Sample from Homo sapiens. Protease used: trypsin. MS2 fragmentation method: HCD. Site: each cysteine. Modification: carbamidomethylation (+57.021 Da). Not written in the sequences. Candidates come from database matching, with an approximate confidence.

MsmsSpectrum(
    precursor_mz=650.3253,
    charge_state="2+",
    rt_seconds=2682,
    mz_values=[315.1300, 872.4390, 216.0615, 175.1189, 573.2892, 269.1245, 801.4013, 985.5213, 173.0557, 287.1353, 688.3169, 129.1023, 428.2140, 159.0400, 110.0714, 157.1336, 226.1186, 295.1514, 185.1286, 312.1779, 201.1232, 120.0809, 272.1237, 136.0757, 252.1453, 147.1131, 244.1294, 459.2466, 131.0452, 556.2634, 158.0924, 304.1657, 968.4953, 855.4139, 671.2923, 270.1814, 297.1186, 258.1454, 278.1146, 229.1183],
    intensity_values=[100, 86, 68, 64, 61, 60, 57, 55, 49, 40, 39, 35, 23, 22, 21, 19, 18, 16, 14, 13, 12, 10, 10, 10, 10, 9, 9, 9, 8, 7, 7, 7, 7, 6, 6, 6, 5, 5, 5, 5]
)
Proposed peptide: [Carbamyl]-DGVLALDNFHR
Confidence in the match: almost certain
Modified residues: carbamylation on the N-terminus; Molecular formula: C56H86N18O18; Calculated mass: 1298.6367 Da; Mass error: -0.5 ppm; Intensity explained: 78%; Taxon: Homo sapiens; Residues whose order the peaks leave open: none
Assignments:
  110.0714 Imm-H
  120.0809 Imm-F
  131.0452 a1
  157.1336 internal LA-CO
  158.0924 y1-NH3
  159.0400 b1
  175.1189 y1
  185.1286 internal LA
  201.1232 internal LD-CO
  216.0615 b2
  229.1183 internal LD
  270.1814 internal GVL
  287.1353 a3
  295.1514 y2-NH3
  297.1186 b3-H2O
  312.1779 y2
  315.1300 b3
  428.2140 b4
  459.2466 y3
  556.2634 y4-NH3
  573.2892 y4
  671.2923 y5-NH3
  688.3169 y5
  801.4013 y6
  855.4139 y7-NH3
  872.4390 y7
  968.4953 y8-NH3
  985.5213 y8